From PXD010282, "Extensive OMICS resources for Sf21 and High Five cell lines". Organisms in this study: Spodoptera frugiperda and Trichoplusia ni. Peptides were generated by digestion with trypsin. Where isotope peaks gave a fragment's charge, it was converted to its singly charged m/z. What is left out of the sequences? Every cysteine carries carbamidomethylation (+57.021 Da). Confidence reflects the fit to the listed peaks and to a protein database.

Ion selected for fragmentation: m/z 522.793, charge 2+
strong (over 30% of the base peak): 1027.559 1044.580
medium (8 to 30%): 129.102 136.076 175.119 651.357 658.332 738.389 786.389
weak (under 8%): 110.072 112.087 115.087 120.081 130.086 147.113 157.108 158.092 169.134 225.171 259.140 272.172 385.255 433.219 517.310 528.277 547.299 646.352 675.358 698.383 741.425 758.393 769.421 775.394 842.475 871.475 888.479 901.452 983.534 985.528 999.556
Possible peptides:
  RLEELGATR (near certain, 99%)
Mods: none | Chemical formula: C43H77N15O15 | Monoisotopic mass: 1043.5724 Da
Assigned peaks:
parent 1044.58
y1 175.12
y8 888.48
b7 769.42
y7 775.39
b4 528.28
y1-NH3 158.09
b6 698.38
y5 517.31
a7 741.43
y2-NH3 259.14
imm. R-NH3 112.09
y6 646.35
y1-H2O 157.11